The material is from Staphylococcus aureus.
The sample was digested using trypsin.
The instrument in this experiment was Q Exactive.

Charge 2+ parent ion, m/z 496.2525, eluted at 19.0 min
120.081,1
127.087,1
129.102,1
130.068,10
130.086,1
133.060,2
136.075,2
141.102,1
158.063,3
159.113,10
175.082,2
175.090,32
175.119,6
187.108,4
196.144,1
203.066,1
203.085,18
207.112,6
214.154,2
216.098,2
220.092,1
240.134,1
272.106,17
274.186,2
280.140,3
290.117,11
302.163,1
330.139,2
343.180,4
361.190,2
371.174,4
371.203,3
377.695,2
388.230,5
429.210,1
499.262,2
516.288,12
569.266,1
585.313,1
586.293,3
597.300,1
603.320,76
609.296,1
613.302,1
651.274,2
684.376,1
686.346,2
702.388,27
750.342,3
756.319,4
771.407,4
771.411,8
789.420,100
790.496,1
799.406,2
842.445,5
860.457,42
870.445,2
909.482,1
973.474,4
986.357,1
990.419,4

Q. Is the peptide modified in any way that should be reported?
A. None.

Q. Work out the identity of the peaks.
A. y1 175.119, y2 274.186, y3 388.230, y4 516.288, y5 603.320, y5++ 302.163, y6 702.388, y7 789.420, y8 860.457, b2 203.085, b3 290.117, y3-NH3 371.203, y4-NH3 499.262, y5-H2O 585.313, y5-NH3 586.293, y6-H2O 684.376, y7-H2O 771.411, y8-H2O 842.445, b3-H2O 272.106, b4-H2O 371.174, a2 175.090, int(SV-CO) 159.113, int(SV) 187.108, int(SQ) 216.098, int(SQN) 330.139, int(VSQN) 429.210

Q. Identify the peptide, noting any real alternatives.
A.
* MASVSQNVR - 99%

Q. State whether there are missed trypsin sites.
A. No, none.

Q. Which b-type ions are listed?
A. b2 and b3.

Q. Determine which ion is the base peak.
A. m/z: 789.420 | Ion: y7 | Description: the last 7 residues (SVSQNVR), charge 1+

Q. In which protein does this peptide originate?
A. Alanine--tRNA ligase (alaS, P67010), residues 234 to 242.